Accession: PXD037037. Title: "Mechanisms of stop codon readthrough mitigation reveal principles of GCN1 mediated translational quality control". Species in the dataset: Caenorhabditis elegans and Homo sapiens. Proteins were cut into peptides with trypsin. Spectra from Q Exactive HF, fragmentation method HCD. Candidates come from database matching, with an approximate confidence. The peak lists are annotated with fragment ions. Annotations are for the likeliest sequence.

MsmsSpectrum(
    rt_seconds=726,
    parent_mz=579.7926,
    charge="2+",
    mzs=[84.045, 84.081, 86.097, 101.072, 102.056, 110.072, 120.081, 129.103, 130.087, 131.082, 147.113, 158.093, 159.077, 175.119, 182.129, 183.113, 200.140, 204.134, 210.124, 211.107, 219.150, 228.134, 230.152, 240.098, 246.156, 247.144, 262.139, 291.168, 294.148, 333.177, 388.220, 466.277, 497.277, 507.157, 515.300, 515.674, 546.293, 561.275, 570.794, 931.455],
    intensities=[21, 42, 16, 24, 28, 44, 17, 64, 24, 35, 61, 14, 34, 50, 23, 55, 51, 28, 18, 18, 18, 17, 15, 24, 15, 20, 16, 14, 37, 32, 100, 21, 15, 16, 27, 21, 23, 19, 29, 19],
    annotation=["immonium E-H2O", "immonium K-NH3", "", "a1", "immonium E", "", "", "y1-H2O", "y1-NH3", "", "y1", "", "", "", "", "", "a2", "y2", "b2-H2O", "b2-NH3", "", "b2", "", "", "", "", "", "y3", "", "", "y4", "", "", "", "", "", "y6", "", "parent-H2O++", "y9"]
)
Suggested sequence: QVEQQGTPSGK - 0.99
Mods: none
Theoretical neutral mass: 1157.5677 Da
Error: +2.6 ppm
Share of listed intensity explained: 50%
Cleavages seen: 6 of 10
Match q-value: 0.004
Protein's organism: Caenorhabditis elegans
Measured neutral mass: 1157.571 Da